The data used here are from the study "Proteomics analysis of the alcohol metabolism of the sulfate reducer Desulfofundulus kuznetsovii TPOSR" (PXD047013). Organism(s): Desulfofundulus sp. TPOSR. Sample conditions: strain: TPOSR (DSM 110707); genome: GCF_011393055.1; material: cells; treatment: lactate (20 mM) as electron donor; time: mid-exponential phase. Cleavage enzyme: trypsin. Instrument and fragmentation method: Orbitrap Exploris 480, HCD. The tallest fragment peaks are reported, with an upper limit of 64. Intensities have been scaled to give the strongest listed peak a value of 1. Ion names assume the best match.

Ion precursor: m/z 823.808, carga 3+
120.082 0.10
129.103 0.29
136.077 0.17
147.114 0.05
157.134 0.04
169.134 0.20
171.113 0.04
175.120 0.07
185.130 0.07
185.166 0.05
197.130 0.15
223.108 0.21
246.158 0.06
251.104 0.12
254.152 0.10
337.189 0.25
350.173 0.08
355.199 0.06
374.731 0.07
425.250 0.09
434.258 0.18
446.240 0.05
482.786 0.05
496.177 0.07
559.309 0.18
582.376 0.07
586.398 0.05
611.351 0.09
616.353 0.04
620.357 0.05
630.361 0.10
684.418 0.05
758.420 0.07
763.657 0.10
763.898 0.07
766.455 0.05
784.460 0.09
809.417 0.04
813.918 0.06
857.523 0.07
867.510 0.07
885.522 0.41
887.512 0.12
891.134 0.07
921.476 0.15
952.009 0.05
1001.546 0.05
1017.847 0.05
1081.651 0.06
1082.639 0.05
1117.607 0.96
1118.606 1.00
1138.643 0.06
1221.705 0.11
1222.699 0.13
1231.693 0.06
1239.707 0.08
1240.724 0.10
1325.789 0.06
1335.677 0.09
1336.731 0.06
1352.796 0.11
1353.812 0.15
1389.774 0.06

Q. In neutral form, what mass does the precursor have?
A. From (m/z − 1.00728) × 3 we get 2468.402 Da.

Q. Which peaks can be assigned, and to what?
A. 175.120 [y1], 246.158 [y2], 446.240 [y4], 630.361 [y6], 758.420 [y7], 921.476 [y8], 1117.607 [y10], 559.309 [y10^2+], 582.376 [b6], 784.460 [b8], 885.522 [b9], 1081.651 [b11], 1138.643 [b12], 1239.707 [b13], 620.357 [b13^2+], 1352.796 [b14], 766.455 [b8-H2O], 867.510 [b9-H2O], 434.258 [b9-H2O^2+], 482.786 [b10-H2O^2+], 1221.705 [b13-H2O], 1222.699 [b13-NH3], 611.351 [b13-H2O^2+], 857.523 [a9], 157.134 [int. LA-CO], 169.134 [int. PV-CO], 171.113 [int. AV], 185.130 [int. LA], 197.130 [int. PV], 254.152 [int. PVG], 355.199 [int. TPVG], 136.077 [imm. Y], 1118.606 [y10 isotope]

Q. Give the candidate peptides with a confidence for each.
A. RAVLAATTTPVGTLPVYQALAEAR 0.90

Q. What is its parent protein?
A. Phosphomethylpyrimidine synthase (SAMN02745219_03344, A0A1M6M6L5, Desulfofundulus thermosubterraneus), residues 109 to 132.

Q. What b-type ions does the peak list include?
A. b6, b8, b9, b11, b12, b13 and b14.

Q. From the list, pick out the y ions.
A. y1, y2, y4, y6, y7, y8 and y10.